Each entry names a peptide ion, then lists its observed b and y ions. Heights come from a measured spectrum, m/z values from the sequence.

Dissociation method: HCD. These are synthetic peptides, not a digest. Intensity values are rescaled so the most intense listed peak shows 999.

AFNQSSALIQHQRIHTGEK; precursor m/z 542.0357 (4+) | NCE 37
147.113;874 = y1
219.113;441 = b2
276.155;189 = y2
333.177;354 = y3
434.225;891 = y4
484.767;145 = y8++
487.276;226 = y12+++
553.297;496 = y9++
571.283;278 = y5
617.326;551 = y10++
673.868;999 = y11++
684.367;194 = y6
730.410;665 = y12++
765.929;473 = y13++
809.445;788 = y14++
840.469;203 = y7
852.961;821 = y15++
968.527;239 = y8
1105.586;298 = y9
1233.645;186 = y10

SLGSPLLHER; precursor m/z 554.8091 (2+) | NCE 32
175.119;182 = y1
201.123;480 = b2
258.145;246 = b3
304.162;77 = y2
334.198;21 = y5++
345.177;77 = b4
382.724;563 = y6++
403.232;44 = b8++
426.240;127 = y7++
441.220;236 = y3
442.230;35 = b5
454.751;136 = y8++
511.293;56 = y9++
554.305;336 = y4
555.314;130 = b6
667.389;133 = y5
668.398;34 = b7
764.441;999 = y6
805.457;10 = b8
851.473;112 = y7
908.495;959 = y8
1021.579;5 = y9

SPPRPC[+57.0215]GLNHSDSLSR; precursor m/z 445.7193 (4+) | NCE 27
175.119;10 = y1
185.092;60 = b2
219.627;2 = b4++
262.151;7 = y2
372.850;6 = b10+++
375.235;3 = y3
401.196;46 = y7++
448.210;6 = y12+++
458.218;20 = y8++
462.267;35 = y4
500.244;10 = y13+++
514.760;2 = y9++
532.595;999 = y14+++
535.299;8 = b5
543.270;5 = y10++
558.772;4 = b10++
564.946;71 = y15+++
577.294;52 = y5
623.286;3 = y11++
664.326;90 = y6
671.812;27 = y12++
703.318;2 = b13++
798.389;3 = y14++
801.385;13 = y7
915.428;4 = y8